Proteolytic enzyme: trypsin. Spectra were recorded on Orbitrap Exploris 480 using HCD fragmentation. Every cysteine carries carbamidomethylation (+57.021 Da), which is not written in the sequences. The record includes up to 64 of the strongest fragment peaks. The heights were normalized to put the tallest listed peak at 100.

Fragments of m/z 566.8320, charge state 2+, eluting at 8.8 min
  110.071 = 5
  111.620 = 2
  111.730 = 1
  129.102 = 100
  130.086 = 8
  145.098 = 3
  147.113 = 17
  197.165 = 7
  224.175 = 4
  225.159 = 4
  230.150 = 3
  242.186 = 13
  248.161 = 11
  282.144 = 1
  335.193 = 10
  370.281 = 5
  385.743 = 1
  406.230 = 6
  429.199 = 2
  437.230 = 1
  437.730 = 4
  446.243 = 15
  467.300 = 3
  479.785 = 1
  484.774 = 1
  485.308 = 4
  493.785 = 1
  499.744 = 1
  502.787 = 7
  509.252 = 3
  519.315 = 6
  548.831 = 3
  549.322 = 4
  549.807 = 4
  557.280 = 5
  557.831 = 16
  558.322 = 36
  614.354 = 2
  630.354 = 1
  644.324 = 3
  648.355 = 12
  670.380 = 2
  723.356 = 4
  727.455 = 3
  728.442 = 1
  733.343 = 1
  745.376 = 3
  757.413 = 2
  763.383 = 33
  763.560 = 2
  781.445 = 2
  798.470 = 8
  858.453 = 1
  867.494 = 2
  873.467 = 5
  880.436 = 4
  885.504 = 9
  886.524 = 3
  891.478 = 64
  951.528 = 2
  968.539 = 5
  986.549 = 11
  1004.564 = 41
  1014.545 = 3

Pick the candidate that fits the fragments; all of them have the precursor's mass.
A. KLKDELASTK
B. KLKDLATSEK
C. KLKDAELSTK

Answer A: KLKDELASTK. The matched b and y ions number 19 for A, 13 for B and 16 for C.

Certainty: 0.99
Fragment ions: {"y1": 147.11, "y2": 248.16, "y3": 335.19, "y4": 406.23, "y5": 519.32, "y6": 648.36, "y7": 763.38, "y8": 891.48, "y8 2+": 446.24, "y9": 1004.56, "y9 2+": 502.79, "b2": 242.19, "b3": 370.28, "b4": 485.31, "b5": 614.35, "b7": 798.47, "b8": 885.50, "b9": 986.55, "b9 2+": 493.79, "y1-H2O": 129.10, "y1-NH3": 130.09, "y2-H2O": 230.15, "y7-H2O": 745.38, "y8-H2O": 873.47, "y8-NH3 2+": 437.73, "b2-H2O": 224.18, "b2-NH3": 225.16, "b4-H2O": 467.30, "b7-NH3": 781.45, "b8-H2O": 867.49, "b9-H2O": 968.54, "b9-H2O 2+": 484.77, "precursor-H2O 2+": 557.83, "precursor-NH3 2+": 558.32, "DELA internal": 429.20}